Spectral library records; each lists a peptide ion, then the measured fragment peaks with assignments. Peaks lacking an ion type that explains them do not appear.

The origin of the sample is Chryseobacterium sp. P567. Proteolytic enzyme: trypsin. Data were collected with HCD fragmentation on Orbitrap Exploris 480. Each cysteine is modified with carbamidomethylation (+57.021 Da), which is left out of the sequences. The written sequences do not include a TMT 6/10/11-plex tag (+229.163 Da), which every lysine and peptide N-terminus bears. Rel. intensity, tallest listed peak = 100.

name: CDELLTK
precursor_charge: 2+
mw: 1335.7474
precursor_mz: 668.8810
m_z: [230.170, 362.206, 376.275, 390.201, 477.323, 505.227, 590.407, 606.274, 634.270, 659.875, 703.490, 719.359, 747.353, 832.530, 860.436, 943.474, 947.559, 961.482]
abundance: [100, 15, 49, 25, 52, 70, 41, 13, 62, 20, 32, 13, 61, 39, 56, 8, 24, 21]
annotation: ["whole tag", "a1", "y1", "b1", "y2", "b2", "y3", "a3", "b3", "p-H2O²⁺", "y4", "a4", "b4", "y5", "b5", "b6-H2O", "y6", "b6"]
Estimated confidence: secure, 99%